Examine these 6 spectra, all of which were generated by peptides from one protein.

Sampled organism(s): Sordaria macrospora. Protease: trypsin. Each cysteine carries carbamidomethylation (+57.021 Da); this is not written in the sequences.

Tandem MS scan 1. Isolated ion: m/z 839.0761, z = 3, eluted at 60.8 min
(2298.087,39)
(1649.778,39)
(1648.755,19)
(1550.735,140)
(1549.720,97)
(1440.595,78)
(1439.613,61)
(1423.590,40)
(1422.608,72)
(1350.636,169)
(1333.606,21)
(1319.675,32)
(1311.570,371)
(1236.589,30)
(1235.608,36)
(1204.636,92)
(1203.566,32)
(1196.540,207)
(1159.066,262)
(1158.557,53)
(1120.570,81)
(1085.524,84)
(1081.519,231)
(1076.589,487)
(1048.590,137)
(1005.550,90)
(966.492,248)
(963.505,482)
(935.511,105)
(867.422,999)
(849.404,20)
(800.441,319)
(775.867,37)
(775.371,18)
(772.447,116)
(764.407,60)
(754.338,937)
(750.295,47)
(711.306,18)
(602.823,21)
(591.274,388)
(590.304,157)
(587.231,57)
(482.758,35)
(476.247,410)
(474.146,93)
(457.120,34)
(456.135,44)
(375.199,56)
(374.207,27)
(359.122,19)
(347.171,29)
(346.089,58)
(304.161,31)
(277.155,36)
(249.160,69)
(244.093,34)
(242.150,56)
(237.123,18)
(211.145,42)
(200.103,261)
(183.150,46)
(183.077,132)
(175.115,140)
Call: AQFSRPIYLQDDDVLYDTAER, very high
Assigned peaks: 304.161 y2 +ER | 375.199 y3 +A | 476.247 y4 +T | 591.274 y5 +D | 754.338 y6 +Y | 867.422 y7 +L | 966.492 y8 +V | 1081.519 y9 +D | 1196.540 y10 +D | 1311.570 y11 +D | 1158.557 y19^2 | 200.103 b2 +AQ | 347.171 b3 +F | 590.304 b5 +SR | 800.441 b7 +PI | 963.505 b8 +Y | 1076.589 b9 +L | 1204.636 b10 +Q | 602.823 b10^2 | 1319.675 b11 +D | 1549.720 b13 +DD | 775.371 b13^2 | 849.404 y7-H2O | 1422.608 y12-NH3 | 711.306 y12-H2O^2 | 2298.087 y19-H2O | 183.077 b2-NH3 | 772.447 a7 | 935.511 a8 | 1048.590 a9 | 183.150 internal PI-CO | 211.145 internal PI | 242.150 internal LQ | 244.093 internal QD | 249.160 internal IY-CO | 277.155 internal IY | 346.089 internal DDD | 359.122 internal QDD | 374.207 internal PIY | 474.146 internal QDDD | 1550.735 b13 M+1

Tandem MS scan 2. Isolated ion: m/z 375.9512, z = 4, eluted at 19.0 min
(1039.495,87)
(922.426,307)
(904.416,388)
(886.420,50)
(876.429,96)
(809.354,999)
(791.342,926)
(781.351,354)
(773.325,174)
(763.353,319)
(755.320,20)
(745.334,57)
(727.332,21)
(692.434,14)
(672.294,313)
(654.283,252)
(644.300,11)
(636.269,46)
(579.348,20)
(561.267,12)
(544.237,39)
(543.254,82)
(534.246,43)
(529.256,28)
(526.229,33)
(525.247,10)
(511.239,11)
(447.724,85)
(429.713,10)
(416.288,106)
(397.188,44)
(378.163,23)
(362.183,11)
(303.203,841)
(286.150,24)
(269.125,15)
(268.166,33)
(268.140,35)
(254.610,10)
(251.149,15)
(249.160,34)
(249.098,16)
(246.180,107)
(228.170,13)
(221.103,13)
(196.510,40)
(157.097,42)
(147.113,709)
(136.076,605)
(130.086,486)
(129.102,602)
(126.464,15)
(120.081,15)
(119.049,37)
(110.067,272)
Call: EREEQHLYIGVK, very high
Assigned peaks: 147.113 y1 +K | 246.180 y2 +V | 303.203 y3 +G | 416.288 y4 +I | 579.348 y5 +Y | 692.434 y6 +L | 286.150 b2 +ER | 544.237 b4 +EE | 672.294 b5 +Q | 809.354 b6 +H | 922.426 b7 +L | 543.254 b8^2 +Y | 129.102 y1-H2O | 130.086 y1-NH3 | 228.170 y2-H2O | 268.140 b2-H2O | 269.125 b2-NH3 | 397.188 b3-H2O | 526.229 b4-H2O | 654.283 b5-H2O | 791.342 b6-H2O | 904.416 b7-H2O | 534.246 b8-H2O^2 | 644.300 a5 | 157.097 internal GV | 251.149 internal HL | 136.076 imm. Y

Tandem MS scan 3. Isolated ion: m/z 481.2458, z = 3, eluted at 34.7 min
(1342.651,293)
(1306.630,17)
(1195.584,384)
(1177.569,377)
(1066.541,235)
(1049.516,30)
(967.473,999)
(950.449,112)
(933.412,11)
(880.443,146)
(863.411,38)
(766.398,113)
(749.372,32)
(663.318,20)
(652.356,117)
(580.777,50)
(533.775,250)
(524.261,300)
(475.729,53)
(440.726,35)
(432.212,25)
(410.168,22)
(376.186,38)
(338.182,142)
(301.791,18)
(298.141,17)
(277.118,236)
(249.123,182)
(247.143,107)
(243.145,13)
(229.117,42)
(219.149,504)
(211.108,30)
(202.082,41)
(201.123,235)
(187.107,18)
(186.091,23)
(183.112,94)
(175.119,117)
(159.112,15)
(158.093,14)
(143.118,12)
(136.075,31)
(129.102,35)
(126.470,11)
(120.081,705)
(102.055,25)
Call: VFEVSNNKWYR, very high
Assigned peaks: 175.119 y1 +R | 338.182 y2 +Y | 524.261 y3 +W | 652.356 y4 +K | 766.398 y5 +N | 880.443 y6 +N | 440.726 y6^2 | 967.473 y7 +S | 1066.541 y8 +V | 533.775 y8^2 | 1195.584 y9 +E | 1342.651 y10 +F | 247.143 b2 +VF | 376.186 b3 +E | 158.093 y1-NH3 | 749.372 y5-NH3 | 863.411 y6-NH3 | 432.212 y6-NH3^2 | 950.449 y7-NH3 | 475.729 y7-NH3^2 | 1049.516 y8-NH3 | 1177.569 y9-H2O | 663.318 y10-NH3^2 | 219.149 a2 | 159.112 internal VS-CO | 187.107 internal VS | 201.123 internal EV-CO | 202.082 internal SN | 211.108 internal EV-H2O | 229.117 internal EV | 243.145 internal NK | 249.123 internal FE-CO | 277.118 internal FE | 102.055 imm. E | 120.081 imm. F | 136.075 imm. Y

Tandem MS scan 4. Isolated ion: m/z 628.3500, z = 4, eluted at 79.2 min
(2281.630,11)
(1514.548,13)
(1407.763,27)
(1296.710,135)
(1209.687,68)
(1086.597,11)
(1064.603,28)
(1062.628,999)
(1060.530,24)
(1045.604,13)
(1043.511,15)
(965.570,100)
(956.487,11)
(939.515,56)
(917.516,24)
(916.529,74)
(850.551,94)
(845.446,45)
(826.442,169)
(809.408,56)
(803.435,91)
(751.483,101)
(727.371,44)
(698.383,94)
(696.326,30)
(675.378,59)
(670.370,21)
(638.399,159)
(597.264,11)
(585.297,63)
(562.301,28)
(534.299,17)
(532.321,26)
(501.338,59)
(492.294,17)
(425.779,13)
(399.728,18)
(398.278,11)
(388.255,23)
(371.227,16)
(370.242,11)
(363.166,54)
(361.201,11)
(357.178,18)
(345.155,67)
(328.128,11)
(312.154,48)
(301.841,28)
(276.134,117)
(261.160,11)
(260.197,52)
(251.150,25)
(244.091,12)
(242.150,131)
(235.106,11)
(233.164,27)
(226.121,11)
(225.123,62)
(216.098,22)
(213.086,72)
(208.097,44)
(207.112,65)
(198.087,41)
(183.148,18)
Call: LQDANKGVIFQSFPDVLHLQLK, very high
Assigned peaks: 260.197 y2 +LK | 388.255 y3 +Q | 501.338 y4 +L | 638.399 y5 +H | 751.483 y6 +L | 850.551 y7 +V | 425.779 y7^2 | 965.570 y8 +D | 1062.628 y9 +P | 1209.687 y10 +F | 242.150 b2 +LQ | 357.178 b3 +D | 727.371 b7 | 826.442 b8 +V | 939.515 b9 +I | 1086.597 b10 +F | 370.242 y3-H2O | 371.227 y3-NH3 | 1045.604 y9-NH3 | 1407.763 y12-NH3 | 225.123 b2-NH3 | 809.408 b8-NH3 | 198.087 internal QS-H2O | 207.112 internal SF-CO | 213.086 internal PD | 216.098 internal QS | 233.164 internal IF-CO | 235.106 internal SF | 244.091 internal QD | 251.150 internal LH | 261.160 internal IF | 276.134 internal FQ | 312.154 internal PDV | 345.155 internal FQS-H2O | 363.166 internal FQS | 398.278 internal KGVI | 492.294 internal LHLQ | 562.301 internal PDVLH | 675.378 internal PDVLHL

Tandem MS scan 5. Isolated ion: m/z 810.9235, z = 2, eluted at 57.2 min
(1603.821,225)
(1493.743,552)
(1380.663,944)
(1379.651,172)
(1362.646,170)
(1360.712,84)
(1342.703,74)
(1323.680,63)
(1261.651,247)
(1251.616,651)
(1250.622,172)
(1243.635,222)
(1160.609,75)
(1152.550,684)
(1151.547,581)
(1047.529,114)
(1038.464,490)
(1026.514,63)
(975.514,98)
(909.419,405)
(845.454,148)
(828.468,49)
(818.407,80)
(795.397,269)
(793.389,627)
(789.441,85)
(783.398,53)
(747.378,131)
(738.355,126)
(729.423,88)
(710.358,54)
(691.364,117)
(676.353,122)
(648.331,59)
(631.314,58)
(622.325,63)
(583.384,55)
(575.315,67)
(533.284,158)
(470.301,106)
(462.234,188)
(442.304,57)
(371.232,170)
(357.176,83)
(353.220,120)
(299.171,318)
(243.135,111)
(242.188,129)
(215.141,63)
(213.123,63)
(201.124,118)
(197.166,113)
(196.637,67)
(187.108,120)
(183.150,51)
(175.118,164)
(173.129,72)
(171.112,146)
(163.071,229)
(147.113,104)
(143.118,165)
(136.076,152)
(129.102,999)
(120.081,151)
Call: KLEVLEDNFGGPFR, very high
Assigned peaks: 175.118 y1 +R | 533.284 y5 | 909.419 y8 +DNF | 1038.464 y9 +E | 1151.547 y10 +L | 1250.622 y11 +V | 1379.651 y12 +E | 242.188 b2 +KL | 371.232 b3 +E | 470.301 b4 +V | 583.384 b5 +L | 1362.646 y12-NH3 | 738.355 y13-NH3^2 | 353.220 b3-H2O | 442.304 a4 | 120.081 imm. F | 1152.550 y10 M+1

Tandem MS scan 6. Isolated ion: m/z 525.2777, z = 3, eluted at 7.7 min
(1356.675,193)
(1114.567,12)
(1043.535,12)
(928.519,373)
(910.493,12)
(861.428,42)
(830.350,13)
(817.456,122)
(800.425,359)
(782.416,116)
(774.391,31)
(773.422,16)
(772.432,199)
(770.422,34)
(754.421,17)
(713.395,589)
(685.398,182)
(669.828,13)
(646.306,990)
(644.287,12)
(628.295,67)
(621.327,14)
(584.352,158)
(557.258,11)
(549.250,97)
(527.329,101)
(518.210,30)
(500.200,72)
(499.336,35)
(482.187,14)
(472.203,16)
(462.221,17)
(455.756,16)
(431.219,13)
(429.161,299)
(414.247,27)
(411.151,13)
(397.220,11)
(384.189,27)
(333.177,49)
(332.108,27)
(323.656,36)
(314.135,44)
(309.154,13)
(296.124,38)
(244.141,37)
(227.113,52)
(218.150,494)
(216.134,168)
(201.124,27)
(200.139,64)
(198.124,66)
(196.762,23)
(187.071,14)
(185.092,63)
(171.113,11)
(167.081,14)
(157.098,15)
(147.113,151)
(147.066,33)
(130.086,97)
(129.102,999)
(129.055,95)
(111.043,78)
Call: SRLGLGESKPSEDAK, very high
Assigned peaks: 147.113 y1 +K | 218.150 y2 +A | 333.177 y3 +D | 462.221 y4 +E | 549.250 y5 +S | 646.306 y6 +P | 323.656 y6^2 | 774.391 y7 +K | 861.428 y8 +S | 431.219 y8^2 | 244.141 b2 +SR | 414.247 b4 +LG | 527.329 b5 +L | 584.352 b6 +G | 713.395 b7 +E | 800.425 b8 +S | 928.519 b9 +K | 621.327 b12^2 +PSE | 1356.675 b13 +D | 129.102 y1-H2O | 130.086 y1-NH3 | 200.139 y2-H2O | 201.124 y2-NH3 | 628.295 y6-H2O | 227.113 b2-NH3 | 397.220 b4-NH3 | 782.416 b8-H2O | 455.756 b9-H2O^2 | 499.336 a5 | 685.398 a7 | 772.432 a8 | 157.098 internal PS-CO | 167.081 internal PS-H2O | 171.113 internal LG | 185.092 internal PS | 187.071 internal GE | 198.124 internal SK-H2O | 216.134 internal SK | 296.124 internal PSE-H2O | 314.135 internal PSE | 332.108 internal SED | 429.161 internal PSED | 500.200 internal PSEDA

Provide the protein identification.
ubiquitinyl hydrolase 1 (SMACR_02643, A0A8S9A397).

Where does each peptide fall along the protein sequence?
LQDANKGVIFQSFPDVLHLQLK (402-423), KLEVLEDNFGGPFR (507-520), EREEQHLYIGVK (586-597), SRLGLGESKPSEDAK (822-836), VFEVSNNKWYR (1014-1024), AQFSRPIYLQDDDVLYDTAER (1116-1136).

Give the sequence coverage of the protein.
The covered part amounts to 95 of 1162 residues (8%).